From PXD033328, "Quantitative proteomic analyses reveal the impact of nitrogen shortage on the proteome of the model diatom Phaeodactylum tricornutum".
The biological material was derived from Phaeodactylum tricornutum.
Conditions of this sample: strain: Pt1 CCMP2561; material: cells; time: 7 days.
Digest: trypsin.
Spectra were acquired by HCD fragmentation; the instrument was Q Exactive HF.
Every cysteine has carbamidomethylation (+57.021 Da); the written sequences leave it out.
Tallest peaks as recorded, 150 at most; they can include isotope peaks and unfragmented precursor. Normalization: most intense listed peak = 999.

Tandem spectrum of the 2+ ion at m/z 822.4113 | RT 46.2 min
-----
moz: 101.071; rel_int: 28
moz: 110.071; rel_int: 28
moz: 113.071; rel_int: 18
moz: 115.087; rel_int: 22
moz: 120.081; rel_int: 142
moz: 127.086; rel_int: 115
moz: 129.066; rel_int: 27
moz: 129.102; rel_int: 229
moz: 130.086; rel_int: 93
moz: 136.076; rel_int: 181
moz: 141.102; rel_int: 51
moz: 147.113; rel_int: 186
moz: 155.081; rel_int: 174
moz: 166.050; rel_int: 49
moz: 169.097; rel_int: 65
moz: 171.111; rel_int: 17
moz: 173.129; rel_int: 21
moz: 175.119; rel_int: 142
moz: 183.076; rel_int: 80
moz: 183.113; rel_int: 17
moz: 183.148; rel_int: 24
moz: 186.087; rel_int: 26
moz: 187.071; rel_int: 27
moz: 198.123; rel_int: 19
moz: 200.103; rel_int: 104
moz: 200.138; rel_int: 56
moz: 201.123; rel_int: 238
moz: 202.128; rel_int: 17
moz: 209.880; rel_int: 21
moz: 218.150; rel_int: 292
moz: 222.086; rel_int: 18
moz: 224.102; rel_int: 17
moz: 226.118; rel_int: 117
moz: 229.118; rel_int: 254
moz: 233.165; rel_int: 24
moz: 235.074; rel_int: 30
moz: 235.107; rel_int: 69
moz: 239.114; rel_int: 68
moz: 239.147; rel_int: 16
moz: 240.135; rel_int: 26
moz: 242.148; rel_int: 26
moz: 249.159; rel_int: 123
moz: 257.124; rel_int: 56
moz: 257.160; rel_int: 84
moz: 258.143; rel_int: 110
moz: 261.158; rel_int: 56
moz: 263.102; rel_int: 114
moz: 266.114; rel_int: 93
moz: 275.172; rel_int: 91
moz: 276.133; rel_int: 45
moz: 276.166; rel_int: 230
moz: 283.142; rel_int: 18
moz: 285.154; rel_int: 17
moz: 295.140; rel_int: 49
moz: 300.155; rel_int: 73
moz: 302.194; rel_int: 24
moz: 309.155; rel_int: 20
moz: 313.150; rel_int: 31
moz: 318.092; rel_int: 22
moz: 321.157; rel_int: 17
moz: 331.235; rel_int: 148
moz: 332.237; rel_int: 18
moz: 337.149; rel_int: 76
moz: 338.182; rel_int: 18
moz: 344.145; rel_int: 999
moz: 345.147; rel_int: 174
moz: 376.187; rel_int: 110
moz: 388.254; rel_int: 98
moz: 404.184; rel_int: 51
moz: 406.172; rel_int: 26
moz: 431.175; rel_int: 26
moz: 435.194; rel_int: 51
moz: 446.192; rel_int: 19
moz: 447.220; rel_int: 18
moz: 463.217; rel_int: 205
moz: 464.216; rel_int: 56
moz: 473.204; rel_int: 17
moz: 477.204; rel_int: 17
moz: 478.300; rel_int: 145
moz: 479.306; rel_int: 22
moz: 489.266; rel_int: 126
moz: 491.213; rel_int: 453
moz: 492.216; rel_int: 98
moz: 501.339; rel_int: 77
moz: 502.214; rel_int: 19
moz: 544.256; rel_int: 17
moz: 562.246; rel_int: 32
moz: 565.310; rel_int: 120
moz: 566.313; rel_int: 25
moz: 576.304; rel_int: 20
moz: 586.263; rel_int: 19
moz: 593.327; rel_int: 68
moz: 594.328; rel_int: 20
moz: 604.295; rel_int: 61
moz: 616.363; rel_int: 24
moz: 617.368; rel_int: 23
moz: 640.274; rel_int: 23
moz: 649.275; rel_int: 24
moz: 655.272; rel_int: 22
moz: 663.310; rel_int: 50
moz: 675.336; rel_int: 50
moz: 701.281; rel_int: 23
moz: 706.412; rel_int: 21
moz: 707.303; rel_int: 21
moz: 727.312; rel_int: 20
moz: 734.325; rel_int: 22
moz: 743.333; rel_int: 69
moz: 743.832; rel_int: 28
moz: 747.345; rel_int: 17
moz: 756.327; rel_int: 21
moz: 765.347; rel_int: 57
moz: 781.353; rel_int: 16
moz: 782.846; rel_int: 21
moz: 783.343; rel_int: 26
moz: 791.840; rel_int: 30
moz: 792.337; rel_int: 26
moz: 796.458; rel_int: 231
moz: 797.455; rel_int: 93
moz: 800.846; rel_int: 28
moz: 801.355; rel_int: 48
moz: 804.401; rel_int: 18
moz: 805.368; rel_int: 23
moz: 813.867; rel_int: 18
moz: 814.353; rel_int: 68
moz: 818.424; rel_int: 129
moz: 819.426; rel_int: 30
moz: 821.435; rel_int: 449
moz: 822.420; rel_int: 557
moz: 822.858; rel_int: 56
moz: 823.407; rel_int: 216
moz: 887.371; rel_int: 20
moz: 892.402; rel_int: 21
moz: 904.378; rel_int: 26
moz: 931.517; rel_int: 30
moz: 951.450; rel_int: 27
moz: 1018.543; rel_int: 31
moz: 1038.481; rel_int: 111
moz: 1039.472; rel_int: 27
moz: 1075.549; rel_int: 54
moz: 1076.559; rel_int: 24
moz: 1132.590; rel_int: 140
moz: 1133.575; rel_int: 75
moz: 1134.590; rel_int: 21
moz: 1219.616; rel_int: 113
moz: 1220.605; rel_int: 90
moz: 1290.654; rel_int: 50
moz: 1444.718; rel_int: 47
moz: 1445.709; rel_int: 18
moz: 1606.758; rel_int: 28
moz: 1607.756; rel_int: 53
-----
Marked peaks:
| m/z | ion |
|---|---|
| 147.113 | y1+ |
| 275.172 | y2+ |
| 388.254 | y3+ |
| 501.339 | y4+ |
| 616.363 | y5+ |
| 818.424 | y7+ |
| 931.517 | y8+ |
| 1018.543 | y9+ |
| 1075.549 | y10+ |
| 1132.590 | y11+ |
| 1219.616 | y12+ |
| 1290.654 | y13+ |
| 1444.718 | y15+ |
| 200.103 | b2+ |
| 257.124 | b3+ |
| 129.102 | y1-H2O+ |
| 130.086 | y1-NH3+ |
| 257.160 | y2-H2O+ |
| 258.143 | y2-NH3+ |
| 183.076 | b2-NH3+ |
| 239.114 | b3-H2O+ |
| 337.149 | b4-NH3+ |
| 822.420 | prec++ |
| 101.071 | imm. Q |
| 819.426 | y7+ M+1 |
| 1076.559 | y10+ M+1 |
| 1445.709 | y15+ M+1 |
Sequences that fit: {"AQGPASGGSISDDLLQK": 0.99}
Modifications: none
Chemical formula: C68H114N20O27
Calculated mass: 1642.8162 Da
Precursor mass error: -5.0 ppm
Intensity explained: 23%
Cleavages seen: 14 of 16
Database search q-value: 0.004
Protein match: Demethylmenaquinone methyltransferase (PTTT1_LOCUS46377, A0A8J9T519)
Location: 23-39
Precursor neutral mass: 1642.808 Da